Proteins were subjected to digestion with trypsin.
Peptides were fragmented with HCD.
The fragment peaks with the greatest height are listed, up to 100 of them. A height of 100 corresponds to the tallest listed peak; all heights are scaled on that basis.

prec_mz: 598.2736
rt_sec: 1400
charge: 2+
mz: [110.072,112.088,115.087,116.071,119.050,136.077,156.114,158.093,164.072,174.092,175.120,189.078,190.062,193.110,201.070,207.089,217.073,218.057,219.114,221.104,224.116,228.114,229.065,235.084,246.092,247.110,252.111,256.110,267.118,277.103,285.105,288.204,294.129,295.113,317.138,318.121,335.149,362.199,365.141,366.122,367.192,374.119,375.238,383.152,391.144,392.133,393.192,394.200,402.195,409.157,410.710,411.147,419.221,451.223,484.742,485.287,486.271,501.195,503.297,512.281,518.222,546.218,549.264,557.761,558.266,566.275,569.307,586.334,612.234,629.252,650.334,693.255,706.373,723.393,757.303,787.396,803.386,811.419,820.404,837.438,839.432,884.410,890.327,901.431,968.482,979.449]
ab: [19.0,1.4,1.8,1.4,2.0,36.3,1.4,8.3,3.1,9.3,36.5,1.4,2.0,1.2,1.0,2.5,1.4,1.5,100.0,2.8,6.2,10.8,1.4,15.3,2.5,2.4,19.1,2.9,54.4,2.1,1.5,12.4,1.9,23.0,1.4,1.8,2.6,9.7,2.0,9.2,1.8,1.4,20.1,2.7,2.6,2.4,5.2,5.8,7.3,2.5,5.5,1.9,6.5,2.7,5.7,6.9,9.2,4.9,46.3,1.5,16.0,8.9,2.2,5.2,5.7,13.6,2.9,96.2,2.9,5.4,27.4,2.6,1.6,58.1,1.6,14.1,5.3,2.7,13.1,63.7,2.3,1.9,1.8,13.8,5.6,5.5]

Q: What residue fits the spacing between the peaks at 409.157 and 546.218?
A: gap=137.061; residue=histidine (H); residue mass=137.059

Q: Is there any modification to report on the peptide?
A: Yes, it bears oxidation on M5.

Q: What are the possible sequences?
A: {"YMNHM[Oxidation]QSLR": "99%"}

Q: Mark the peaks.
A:
175.12 → y1 +R
288.20 → y2 +L
375.24 → y3 +S
503.30 → y4 +Q
650.33 → y5 +M[Oxidation]
787.40 → y6 +H
394.20 → y6++
901.43 → y7 +N
451.22 → y7++
295.11 → b2 +YM
409.16 → b3 +N
546.22 → b4 +H
693.26 → b5 +M[Oxidation]
158.09 → y1-NH3
485.29 → y4-H2O
486.27 → y4-NH3
586.33 → y5-CH4SO
723.39 → y6-CH4SO
362.20 → y6-CH4SO++
837.44 → y7-CH4SO
884.41 → y7-NH3
419.22 → y7-CH4SO++
968.48 → y8-CH4SO
277.10 → b2-H2O
391.14 → b3-H2O
392.13 → b3-NH3
629.25 → b5-CH4SO
890.33 → b7-H2O
267.12 → a2
518.22 → a4
566.28 → precursor-CH4SO++
383.15 → int. MNH
110.07 → imm. H
112.09 → imm. R-NH3
136.08 → imm. Y

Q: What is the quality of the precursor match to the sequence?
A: A theoretical m/z of 598.2710 puts the error at +4.4 ppm.

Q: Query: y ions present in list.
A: y1, y2, y3, y4, y5, y6 and y7.

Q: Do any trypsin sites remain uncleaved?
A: Missed cleavages: none.